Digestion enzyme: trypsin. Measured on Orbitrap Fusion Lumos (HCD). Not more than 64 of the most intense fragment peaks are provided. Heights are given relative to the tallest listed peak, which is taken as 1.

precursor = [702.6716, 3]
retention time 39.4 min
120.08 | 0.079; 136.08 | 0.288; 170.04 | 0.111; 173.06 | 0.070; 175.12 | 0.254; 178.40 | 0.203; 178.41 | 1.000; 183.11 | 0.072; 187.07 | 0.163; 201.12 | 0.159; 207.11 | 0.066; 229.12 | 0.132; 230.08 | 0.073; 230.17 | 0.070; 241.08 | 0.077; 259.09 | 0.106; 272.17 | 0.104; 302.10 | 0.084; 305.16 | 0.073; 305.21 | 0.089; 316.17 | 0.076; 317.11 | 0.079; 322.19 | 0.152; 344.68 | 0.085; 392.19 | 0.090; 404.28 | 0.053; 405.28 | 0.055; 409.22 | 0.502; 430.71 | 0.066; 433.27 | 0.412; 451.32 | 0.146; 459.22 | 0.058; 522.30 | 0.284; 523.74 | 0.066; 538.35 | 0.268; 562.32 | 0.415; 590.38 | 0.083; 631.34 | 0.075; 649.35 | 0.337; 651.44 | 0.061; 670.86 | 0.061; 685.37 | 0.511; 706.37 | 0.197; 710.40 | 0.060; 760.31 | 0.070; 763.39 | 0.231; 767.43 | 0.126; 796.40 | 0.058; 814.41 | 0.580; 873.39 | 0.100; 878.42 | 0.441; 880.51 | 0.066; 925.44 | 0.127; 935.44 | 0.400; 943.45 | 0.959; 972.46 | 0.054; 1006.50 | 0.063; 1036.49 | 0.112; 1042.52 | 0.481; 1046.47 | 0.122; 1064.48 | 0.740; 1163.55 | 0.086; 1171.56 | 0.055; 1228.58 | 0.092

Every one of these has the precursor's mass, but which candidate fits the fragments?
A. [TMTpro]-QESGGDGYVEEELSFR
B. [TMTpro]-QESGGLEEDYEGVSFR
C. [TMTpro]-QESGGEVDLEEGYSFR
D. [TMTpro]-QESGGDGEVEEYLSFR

D. How many b and y ions match? 13 for A, 8 for B, 8 for C and 19 for D.

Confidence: 99%
Identified fragments:
120.08: imm(F)
136.08: imm(Y)
173.06: int GD
175.12: y1
183.11: int LS-H2O
187.07: int GE
201.12: int LS
229.12: int EV
230.08: int GGD
241.08: int EE-H2O
259.09: int EE
302.10: int DGE
305.16: y2-NH3
305.21: whole tag
317.11: int SGGD
322.19: y2
392.19: y3-NH3
405.28: a1
409.22: y3
433.27: b1
522.30: y4
562.32: b2
631.34: b3-H2O
649.35: b3
685.37: y5
706.37: b4
763.39: b5
796.40: y6-H2O
814.41: y6
878.42: b6
925.44: y7-H2O
935.44: b7
943.45: y7
1036.49: a8
1042.52: y8
1046.47: b8-H2O
1064.48: b8
1163.55: b9
1171.56: y9
1228.58: y10